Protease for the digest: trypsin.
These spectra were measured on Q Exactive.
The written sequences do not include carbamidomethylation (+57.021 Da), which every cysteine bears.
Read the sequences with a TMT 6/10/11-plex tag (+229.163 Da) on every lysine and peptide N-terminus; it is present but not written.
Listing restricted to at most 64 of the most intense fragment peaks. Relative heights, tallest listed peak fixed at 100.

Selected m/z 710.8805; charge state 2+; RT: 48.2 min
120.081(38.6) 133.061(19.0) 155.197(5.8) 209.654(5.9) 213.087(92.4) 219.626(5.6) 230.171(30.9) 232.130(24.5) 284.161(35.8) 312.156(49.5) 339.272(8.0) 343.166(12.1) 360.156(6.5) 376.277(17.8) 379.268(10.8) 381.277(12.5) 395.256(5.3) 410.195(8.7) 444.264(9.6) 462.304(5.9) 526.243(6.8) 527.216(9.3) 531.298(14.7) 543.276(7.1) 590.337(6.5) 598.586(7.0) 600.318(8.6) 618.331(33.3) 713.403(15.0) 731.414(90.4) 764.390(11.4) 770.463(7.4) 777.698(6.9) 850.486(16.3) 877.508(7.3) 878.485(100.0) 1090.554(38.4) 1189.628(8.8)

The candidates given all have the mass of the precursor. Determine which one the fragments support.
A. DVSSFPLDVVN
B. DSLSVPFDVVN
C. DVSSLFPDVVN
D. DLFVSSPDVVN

C - DVSSLFPDVVN. For the b and y ions, the match counts are 7 for A, 5 for B, 10 for C and 6 for D.

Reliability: firm
Peak labels: imm F at 120.081 | y1+ at 133.061 | internal PD at 213.087 | intact tag at 230.171 | y2+ at 232.130 | internal PDV at 312.156 | internal FPD at 360.156 | b2+ at 444.264 | y5-NH3+ at 526.243 | b3+ at 531.298 | y5+ at 543.276 | a4+ at 590.337 | b4-H2O+ at 600.318 | b4+ at 618.331 | b5-H2O+ at 713.403 | b5+ at 731.414 | a6+ at 850.486 | b6+ at 878.485 | b8+ at 1090.554 | b9+ at 1189.628